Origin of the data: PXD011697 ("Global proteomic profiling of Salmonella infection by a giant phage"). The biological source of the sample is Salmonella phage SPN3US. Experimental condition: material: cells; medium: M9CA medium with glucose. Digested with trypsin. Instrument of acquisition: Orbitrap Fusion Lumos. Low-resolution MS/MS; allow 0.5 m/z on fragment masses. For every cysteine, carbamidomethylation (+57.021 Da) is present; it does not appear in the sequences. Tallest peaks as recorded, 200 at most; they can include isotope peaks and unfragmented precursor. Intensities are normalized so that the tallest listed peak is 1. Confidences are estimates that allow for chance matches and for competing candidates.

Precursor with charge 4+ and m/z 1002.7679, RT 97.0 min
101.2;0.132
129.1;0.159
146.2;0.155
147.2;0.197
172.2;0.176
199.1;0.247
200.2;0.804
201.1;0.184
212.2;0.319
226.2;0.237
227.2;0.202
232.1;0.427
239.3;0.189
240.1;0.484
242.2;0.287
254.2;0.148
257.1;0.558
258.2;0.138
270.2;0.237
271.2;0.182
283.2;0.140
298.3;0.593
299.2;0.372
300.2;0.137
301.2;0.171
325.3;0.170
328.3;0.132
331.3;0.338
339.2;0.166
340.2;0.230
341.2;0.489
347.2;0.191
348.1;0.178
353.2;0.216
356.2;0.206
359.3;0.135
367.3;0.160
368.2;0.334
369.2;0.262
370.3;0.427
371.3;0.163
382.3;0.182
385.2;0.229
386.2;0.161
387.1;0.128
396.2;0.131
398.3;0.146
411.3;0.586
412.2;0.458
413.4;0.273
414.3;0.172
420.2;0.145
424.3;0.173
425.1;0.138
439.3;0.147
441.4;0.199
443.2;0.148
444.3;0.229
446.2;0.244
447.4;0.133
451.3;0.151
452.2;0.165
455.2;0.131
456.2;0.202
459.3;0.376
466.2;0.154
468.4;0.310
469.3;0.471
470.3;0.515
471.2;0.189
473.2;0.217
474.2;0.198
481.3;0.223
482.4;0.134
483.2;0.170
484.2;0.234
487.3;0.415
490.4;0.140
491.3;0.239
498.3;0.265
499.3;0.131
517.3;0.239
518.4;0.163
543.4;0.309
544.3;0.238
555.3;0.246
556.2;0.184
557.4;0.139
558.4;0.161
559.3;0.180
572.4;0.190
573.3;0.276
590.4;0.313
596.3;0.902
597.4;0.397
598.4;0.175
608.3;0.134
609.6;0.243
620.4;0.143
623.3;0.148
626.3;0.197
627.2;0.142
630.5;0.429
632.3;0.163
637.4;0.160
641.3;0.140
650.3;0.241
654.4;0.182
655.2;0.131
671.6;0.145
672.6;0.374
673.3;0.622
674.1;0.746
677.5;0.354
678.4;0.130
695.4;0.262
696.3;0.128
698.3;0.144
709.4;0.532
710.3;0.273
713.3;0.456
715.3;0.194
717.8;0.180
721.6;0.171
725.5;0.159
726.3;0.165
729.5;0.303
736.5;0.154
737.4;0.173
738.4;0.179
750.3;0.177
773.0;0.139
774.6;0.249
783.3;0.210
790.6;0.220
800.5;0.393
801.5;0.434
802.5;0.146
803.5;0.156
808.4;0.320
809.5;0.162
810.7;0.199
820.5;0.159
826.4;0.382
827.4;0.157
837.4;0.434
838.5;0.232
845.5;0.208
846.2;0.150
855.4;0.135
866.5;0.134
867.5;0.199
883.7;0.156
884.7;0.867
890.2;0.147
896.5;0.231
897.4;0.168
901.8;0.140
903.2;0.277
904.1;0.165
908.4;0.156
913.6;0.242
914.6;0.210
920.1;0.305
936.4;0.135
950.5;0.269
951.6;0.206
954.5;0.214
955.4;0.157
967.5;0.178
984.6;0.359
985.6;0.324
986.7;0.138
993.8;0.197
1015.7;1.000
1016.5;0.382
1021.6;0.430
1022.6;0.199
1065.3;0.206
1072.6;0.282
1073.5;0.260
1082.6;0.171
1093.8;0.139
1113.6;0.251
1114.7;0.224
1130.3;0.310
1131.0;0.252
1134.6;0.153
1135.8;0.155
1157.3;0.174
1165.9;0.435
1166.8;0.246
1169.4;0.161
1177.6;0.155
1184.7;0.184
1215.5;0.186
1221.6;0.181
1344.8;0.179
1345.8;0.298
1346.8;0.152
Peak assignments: 232.1 -> y2 +GR | 331.3 -> y3 +V | 459.3 -> y4 +Q | 596.3 -> y5 +H | 709.4 -> y6 +L | 837.4 -> y7 +Q | 950.5 -> y8 +L | 1021.6 -> y9 +A | 1134.6 -> y10 +L | 1015.7 -> y19++ | 677.5 -> y19+++ | 1072.6 -> y20++ +N | 1130.3 -> y21++ +D | 1165.9 -> y22++ +A | 200.2 -> b2 +QA | 487.3 -> b5 +ADT | 713.3 -> b7 +PE | 826.4 -> b8 +I | 954.5 -> b9 +Q | 1082.6 -> b10 +Q | 1345.8 -> y12-H2O | 368.2 -> b4-H2O | 808.4 -> b8-H2O | 936.4 -> b9-H2O | 597.4 -> y5 iso1 | 710.3 -> y6 iso1 | 809.5 -> b8-H2O iso1 | 827.4 -> b8 iso1 | 838.5 -> y7 iso1 | 951.6 -> y8 iso1 | 955.4 -> b9 iso1 | 1022.6 -> y9 iso1
Likeliest peptide: QAADTPEIQQLQQQVADNPQDAALATQLALQLHQVGR (prob. 99%)
Mods: none
Formula: C170H279N53O59
Error: -0.9 ppm
Explained intensity: 24%
Stretches of unproven order: Q1-A2, A3-T5, P6-E7, L11-V15, P19-Q27, G36-R37